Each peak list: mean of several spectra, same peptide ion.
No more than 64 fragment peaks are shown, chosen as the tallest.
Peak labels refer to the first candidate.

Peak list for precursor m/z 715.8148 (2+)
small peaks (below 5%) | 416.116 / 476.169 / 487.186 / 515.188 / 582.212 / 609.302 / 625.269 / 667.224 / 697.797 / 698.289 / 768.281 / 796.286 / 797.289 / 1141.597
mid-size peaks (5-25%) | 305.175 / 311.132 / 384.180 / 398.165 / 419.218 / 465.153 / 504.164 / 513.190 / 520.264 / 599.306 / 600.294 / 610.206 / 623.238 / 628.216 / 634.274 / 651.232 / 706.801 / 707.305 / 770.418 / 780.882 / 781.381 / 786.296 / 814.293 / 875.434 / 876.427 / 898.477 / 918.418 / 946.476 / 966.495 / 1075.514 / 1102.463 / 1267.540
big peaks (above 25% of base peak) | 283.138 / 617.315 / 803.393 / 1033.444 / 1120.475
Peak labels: 305.175 = y3, 419.218 = y4, 520.264 = y5, 617.315 = y6, 803.393 = y7, 918.418 = y8, 1033.444 = y9, 1120.475 = y10, 1267.540 = y11, 634.274 = y11++, 311.132 = b2, 398.165 = b3, 513.190 = b4, 628.216 = b5, 814.293 = b6, 599.306 = y6-H2O, 600.294 = y6-NH3, 1102.463 = y10-H2O, 625.269 = y11-H2O++, 610.206 = b5-H2O, 796.286 = b6-H2O, 283.138 = a2, 786.296 = a6, 706.801 = precursor-H2O++, 384.180 = internal PTNA, 465.153 = internal FSDD, 504.164 = internal SDDW, 707.305 = precursor-H2O++ isotope
Leading candidate: YFSDDWPTNASK
Confidence in the match: firm, 99%
Alternative assignments: nothing close
Molecular formula: C65H87N15O22
Theoretical neutral mass: 1429.6150 Da

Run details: Sample: Zea mays. MS/MS fragmentation: CID.